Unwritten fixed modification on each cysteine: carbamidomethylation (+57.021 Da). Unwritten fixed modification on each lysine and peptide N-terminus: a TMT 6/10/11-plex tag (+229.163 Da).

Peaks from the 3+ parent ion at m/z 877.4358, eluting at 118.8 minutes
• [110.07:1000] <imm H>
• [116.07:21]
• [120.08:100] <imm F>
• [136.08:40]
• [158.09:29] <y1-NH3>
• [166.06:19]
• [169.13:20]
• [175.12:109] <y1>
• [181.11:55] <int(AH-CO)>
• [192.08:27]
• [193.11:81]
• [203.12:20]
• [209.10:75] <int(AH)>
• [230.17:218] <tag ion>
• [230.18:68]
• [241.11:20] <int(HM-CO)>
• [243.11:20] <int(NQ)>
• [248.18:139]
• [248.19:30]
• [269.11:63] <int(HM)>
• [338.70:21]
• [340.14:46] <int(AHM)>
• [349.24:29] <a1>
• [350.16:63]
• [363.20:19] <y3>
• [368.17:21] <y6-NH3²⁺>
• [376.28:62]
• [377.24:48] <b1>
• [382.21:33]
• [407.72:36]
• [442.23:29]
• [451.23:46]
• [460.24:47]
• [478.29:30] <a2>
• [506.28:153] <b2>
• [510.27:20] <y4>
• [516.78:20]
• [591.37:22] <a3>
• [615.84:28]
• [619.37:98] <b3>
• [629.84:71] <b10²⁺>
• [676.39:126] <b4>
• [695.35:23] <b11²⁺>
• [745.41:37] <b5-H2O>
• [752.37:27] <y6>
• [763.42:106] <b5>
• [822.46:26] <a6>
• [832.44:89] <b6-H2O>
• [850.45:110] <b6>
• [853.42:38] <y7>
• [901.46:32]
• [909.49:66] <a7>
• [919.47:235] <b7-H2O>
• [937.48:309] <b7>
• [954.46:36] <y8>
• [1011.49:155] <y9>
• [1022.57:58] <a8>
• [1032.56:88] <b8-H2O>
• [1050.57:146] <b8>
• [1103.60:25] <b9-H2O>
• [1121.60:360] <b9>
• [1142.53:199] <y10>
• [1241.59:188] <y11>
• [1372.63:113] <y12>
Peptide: FELGSSSIAHMVMGTTNQFSTR (confidence 99%)
Modified residues: only the fixed ones; Mass error: +0.9 ppm; Intensity explained: 85%; Bonds covered: 19 of 21; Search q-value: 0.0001; Source protein: Endoplasmic reticulum aminopeptidase 1 (ERAP1, Q9NZ08); Location: 864-885

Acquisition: The sample was obtained from Homo sapiens. Conditions of this sample: run type: fraction series; material: cells; fraction: 8. The sample was digested using trypsin. These are HCD spectra acquired on Q Exactive HF.